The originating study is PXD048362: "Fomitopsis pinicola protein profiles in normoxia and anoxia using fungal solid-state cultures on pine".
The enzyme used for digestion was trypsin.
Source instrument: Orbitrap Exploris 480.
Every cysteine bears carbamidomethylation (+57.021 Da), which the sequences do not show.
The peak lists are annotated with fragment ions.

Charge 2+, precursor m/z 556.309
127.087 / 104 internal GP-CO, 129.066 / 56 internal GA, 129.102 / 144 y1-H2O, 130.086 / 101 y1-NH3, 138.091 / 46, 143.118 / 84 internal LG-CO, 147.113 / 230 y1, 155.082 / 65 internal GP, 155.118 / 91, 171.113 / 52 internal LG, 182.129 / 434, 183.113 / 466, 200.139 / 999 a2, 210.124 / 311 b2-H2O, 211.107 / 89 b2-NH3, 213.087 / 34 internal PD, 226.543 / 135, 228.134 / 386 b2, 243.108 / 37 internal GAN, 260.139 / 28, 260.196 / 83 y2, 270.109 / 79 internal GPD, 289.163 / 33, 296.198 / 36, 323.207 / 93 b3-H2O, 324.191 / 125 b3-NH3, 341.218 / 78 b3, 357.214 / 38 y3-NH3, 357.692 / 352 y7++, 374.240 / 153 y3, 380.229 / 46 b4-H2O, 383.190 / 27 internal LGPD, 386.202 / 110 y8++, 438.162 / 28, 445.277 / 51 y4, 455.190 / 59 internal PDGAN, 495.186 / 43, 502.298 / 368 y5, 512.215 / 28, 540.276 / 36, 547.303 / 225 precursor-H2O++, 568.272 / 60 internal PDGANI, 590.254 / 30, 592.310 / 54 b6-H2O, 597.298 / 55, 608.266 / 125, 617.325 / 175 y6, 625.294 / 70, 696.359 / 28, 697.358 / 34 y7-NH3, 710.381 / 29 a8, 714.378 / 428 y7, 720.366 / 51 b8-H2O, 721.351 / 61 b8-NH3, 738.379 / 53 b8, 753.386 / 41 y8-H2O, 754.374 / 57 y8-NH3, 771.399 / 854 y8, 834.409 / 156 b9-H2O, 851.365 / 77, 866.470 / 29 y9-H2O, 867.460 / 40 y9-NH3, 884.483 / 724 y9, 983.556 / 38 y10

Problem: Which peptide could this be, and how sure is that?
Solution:
1. QVLGPDGANIK | 0.99

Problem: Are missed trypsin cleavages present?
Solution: No.

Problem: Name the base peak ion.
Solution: Ion a2 is the peak at m/z 200.139: the first 2 residues (QV), charge 1+, minus CO.

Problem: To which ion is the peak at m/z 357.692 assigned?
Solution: m/z 357.692 is due to y7++, that is, the last 7 residues (PDGANIK), charge 2+.

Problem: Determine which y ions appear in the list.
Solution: y1, y2, y3, y4, y5, y6, y7, y8, y9 and y10.